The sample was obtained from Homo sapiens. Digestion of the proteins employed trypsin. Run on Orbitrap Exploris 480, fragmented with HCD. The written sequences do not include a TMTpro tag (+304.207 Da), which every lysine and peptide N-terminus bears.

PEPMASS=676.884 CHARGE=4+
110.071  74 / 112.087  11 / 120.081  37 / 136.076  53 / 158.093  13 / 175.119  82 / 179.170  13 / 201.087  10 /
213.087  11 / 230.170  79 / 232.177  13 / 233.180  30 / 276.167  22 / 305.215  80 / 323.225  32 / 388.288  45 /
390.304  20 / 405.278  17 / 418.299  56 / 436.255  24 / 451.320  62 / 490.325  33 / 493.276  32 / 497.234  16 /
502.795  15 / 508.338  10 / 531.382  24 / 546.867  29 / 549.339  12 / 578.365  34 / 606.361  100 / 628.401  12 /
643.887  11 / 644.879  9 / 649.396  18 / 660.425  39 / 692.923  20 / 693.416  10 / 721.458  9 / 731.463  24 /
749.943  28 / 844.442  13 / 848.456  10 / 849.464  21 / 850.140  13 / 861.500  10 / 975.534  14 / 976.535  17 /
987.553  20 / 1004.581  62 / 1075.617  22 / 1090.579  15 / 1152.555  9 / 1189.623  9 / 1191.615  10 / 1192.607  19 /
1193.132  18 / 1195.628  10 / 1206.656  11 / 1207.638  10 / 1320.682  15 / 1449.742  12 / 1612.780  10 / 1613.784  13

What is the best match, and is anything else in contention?
LKEIYENMAPGENKR, probability 0.99

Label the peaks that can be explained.
175.119 (y1+); 305.215 (tag ion); 1004.581 (y6+); 418.299 (b1+); 136.076 (imm Y); 490.325 (b3++); 546.867 (b4++); 749.943 (b7++); 1075.617 (y7+); 390.304 (a1+); 692.923 (b6++); 987.553 (y6-NH3+); 502.795 (y6++); 158.093 (y1-NH3+); 628.401 (b5++); 1449.742 (y10+); 112.087 (imm R-NH3); 1206.656 (y8+); 721.458 (y3+); 1189.623 (y8-NH3+)

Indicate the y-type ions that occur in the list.
y1, y3, y6, y7, y8 and y10.

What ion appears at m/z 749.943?
You are looking at b7++ at m/z 749.943, which corresponds to the first 7 residues (LKEIYEN), charge 2+.

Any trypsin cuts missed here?
n = 2; after K2 and K14.

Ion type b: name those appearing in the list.
b1, b3, b4, b5, b6 and b7.